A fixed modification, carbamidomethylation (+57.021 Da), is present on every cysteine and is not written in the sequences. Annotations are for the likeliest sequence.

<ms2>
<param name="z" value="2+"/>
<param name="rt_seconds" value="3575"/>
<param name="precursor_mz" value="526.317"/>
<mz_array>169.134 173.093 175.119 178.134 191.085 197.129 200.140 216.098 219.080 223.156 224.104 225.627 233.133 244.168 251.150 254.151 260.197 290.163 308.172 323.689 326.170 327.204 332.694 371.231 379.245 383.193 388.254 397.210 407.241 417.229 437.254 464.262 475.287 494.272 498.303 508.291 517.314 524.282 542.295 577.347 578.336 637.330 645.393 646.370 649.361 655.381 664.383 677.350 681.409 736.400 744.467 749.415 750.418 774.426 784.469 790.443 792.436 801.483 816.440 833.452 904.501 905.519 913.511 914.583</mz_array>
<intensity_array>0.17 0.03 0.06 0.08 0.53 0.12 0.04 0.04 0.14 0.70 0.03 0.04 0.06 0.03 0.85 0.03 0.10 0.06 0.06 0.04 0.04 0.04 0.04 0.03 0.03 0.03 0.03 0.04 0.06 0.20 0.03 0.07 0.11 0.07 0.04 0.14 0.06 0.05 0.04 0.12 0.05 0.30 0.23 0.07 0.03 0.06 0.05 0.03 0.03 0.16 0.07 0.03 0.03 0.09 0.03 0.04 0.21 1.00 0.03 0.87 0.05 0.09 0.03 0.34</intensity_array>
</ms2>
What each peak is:
mz,ion
801.483,y8
251.150,b2
223.156,a2
645.393,y6
792.436,b8
577.347,b6
475.287,y4
260.197,y2
905.519,b9
774.426,b8-H2O
646.370,b7-H2O
744.467,y7
464.262,b5
290.163,b3-H2O
407.241,b4
308.172,b3
517.314,prec-H2O^2
664.383,b7
332.694,b7^2
327.204,int. LGVG
323.689,b7-H2O^2
216.098,int. SQ
379.245,a4
371.231,y3-NH3
388.254,y3
Assignment: HLGVGLSQIK
Match confidence: high, 99%
Modified residues: none
Theoretical neutral mass: 1050.6186 Da
Share of listed intensity explained: 51%
Source protein: Ig-like SoxY domain-containing protein (aq_1810, O67675)
Order taken from the database: H1-L2
Apparently also in the isolation window: M(+15.99)APVEAYVR [z=2] - y1 175.119, b2 219.080, y3 437.254, y4 508.291, y5 637.330, y6 736.400, y7 833.452

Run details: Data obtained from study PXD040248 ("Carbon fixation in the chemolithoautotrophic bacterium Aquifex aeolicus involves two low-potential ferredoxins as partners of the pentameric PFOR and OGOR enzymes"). The biological material was derived from Aquifex aeolicus. Sample conditions: strain: VF5; material: cells; medium: SME mineral medium with H2/CO2 and thiosulfate; time: late exponential phase; extract: soluble fraction. Proteins were cut into peptides with trypsin. These are HCD spectra acquired on Q Exactive.